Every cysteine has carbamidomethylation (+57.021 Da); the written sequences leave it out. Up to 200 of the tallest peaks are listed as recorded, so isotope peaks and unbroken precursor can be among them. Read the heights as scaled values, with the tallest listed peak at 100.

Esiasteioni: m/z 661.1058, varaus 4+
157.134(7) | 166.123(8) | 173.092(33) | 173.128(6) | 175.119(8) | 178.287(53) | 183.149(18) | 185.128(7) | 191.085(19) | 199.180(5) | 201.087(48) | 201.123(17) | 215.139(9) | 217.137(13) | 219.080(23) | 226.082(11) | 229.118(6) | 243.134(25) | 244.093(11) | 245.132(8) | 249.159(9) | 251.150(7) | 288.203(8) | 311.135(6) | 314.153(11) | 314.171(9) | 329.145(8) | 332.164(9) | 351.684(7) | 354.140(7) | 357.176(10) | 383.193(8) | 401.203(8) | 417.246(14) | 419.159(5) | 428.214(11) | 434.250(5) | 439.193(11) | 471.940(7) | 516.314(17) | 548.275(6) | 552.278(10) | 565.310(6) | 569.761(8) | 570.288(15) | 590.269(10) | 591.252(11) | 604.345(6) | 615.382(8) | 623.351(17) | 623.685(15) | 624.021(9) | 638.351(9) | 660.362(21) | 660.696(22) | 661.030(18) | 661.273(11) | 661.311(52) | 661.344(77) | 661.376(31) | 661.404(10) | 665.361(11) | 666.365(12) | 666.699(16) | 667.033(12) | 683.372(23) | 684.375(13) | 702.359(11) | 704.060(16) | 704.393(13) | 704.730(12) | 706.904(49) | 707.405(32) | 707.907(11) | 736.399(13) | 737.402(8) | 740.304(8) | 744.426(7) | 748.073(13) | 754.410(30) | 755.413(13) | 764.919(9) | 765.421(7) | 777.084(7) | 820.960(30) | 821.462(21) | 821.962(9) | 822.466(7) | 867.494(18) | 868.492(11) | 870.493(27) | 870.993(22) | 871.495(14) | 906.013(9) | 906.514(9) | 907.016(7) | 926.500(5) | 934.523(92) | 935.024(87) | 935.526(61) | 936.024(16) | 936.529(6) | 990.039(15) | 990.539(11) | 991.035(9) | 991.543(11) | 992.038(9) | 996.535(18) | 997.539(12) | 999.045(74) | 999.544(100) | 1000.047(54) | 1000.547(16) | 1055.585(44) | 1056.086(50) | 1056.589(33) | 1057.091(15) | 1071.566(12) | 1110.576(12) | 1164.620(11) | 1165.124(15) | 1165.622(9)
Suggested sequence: AEISMLEGAVLDIRYGVSRIAYSK
ID confidence: good
Mods: none
Elemental formula: C117H193N31O36S
Monoisotopic mass: 2640.3945 Da
Share of listed intensity explained: 56%
Bonds covered: 10 of 23
Species: Schistosoma japonicum
Precursor neutral mass: 2640.394 Da
Ions assigned: 173.092 is a2, 201.087 is b2, 314.153 is ISM-H2O internal, 314.171 is b3, 332.164 is ISM internal, 357.176 is EGAV internal, 383.193 is b4-H2O, 401.203 is b4, 604.345 is y16 3+, 623.351 is y17 3+, 623.685 is y17 3+ 13C, 624.021 is y17 3+ 13C2, 666.365 is y18 3+, 666.699 is y18 3+ 13C, 667.033 is y18 3+ 13C2, 704.060 is y19 3+, 704.393 is y19 3+ 13C, 704.730 is y19 3+ 13C2, 706.904 is y12 2+, 707.405 is y12 2+ 13C, 707.907 is y12 2+ 13C2, 820.960 is y14 2+, 821.462 is y14 2+ 13C, 821.962 is y14 2+ 13C2, 822.466 is y14 2+ 13C3, 870.493 is y15 2+, 870.993 is y15 2+ 13C, 871.495 is y15 2+ 13C2, 906.013 is y16 2+, 906.514 is y16 2+ 13C, 907.016 is y16 2+ 13C2, 934.523 is y17 2+, 935.024 is y17 2+ 13C, 935.526 is y17 2+ 13C2, 936.024 is y17 2+ 13C3, 990.039 is y18-H2O 2+, 990.539 is y18-H2O 2+ 13C, 991.035 is y18-H2O 2+ 13C2, 991.543 is y18-H2O 2+ 13C3, 999.045 is y18 2+, 999.544 is y18 2+ 13C, 1000.047 is y18 2+ 13C2, 1000.547 is y18 2+ 13C3, 1055.585 is y19 2+, 1056.086 is y19 2+ 13C, 1056.589 is y19 2+ 13C2, 1057.091 is y19 2+ 13C3, 1164.620 is y21 2+, 1165.124 is y21 2+ 13C, 1165.622 is y21 2+ 13C2

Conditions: The biological source of the sample is Escherichia coli. Recorded for this sample: run type: fraction series; strain: K12; material: affinity pull-down eluate from cell lysate; genotype: SPA-tagged nusG; treatment: anti-FLAG pull-down, bait NusG; extract: sulfo-SDA crosslinked tryptic peptides, peptide size exclusion fraction; fraction: SEC fraction 07. Protease used: trypsin. Instrument | Orbitrap Fusion Lumos.